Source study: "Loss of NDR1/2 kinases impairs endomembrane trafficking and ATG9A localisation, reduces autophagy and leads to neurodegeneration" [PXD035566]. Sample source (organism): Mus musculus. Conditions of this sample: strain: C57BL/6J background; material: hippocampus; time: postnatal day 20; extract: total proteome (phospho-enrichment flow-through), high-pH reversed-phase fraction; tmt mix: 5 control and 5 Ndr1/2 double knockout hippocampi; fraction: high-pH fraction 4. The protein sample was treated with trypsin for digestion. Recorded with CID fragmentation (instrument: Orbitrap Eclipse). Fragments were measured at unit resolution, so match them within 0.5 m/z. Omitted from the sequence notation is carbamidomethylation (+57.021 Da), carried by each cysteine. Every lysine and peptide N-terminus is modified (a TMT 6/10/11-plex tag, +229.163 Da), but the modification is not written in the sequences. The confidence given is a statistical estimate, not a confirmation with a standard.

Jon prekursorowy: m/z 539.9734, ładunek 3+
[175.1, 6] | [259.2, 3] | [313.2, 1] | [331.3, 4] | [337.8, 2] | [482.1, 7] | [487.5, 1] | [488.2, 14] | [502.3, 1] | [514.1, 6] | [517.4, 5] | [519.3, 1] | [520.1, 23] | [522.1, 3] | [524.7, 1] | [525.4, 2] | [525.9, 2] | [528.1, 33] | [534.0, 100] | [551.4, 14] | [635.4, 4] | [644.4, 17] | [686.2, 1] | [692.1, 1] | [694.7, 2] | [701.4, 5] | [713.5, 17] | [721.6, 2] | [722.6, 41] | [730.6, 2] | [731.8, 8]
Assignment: SKPAGSDGERR, probability 90%
Molecular formula: C61[13C]8H118N20[15N]2O22 | Precursor error: -1.0 ppm | Explained intensity: 68% | Bonds covered: 4 of 10 | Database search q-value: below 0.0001 | Stretches of unproven order: S1-K2, P3-D7, G8-E9
Fragment annotation:
mz,ion
175.1,y1+
259.2,y4++
331.3,y2+
337.8,b2++
482.1,b10+++
517.4,y4+
534.0,precursor-H2O+++
551.4,b7++
635.4,b9-H2O++
644.4,b9++
701.4,y6-H2O+
713.5,b10-H2O++
722.6,b10++